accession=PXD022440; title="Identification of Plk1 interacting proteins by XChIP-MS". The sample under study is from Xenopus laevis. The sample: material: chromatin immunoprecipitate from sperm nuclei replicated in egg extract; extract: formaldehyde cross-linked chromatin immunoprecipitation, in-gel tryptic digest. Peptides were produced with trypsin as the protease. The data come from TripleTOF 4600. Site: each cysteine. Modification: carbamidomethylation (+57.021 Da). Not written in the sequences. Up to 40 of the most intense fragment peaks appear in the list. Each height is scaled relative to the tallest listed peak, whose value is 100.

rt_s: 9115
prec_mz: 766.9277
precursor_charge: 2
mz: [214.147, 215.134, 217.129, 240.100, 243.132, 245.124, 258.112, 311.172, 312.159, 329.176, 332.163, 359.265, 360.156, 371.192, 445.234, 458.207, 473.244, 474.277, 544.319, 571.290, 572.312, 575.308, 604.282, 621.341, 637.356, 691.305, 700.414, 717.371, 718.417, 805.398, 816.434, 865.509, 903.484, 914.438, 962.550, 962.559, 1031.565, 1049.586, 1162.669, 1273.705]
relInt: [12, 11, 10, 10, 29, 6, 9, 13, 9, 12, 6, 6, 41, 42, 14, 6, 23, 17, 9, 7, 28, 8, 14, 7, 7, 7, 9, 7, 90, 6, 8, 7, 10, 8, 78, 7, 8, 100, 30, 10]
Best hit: LEQISPFPFDLVK
Estimated probability: 0.99
Monoisotopic mass: 1531.8286 Da
Mass error: +8.0 ppm
Bonds covered: 6 of 12
Measured neutral mass: 1531.841 Da
Stretches of unproven order: L1-E2, P6-F7, P8-D10, L11-K13
Peak assignments: 240.100 = int EQ-H2O; 243.132 = b2; 258.112 = int EQ; 332.163 = int SPF; 359.265 = y3; 360.156 = int PFD; 371.192 = b3; 473.244 = int PFDL; 572.312 = int PFDLV; 604.282 = int PFPFD; 637.356 = y11-NH3^2; 700.414 = y6-H2O; 718.417 = y6; 962.550 = y8; 1031.565 = y9-H2O; 1049.586 = y9; 1162.669 = y10; 1273.705 = y11-NH3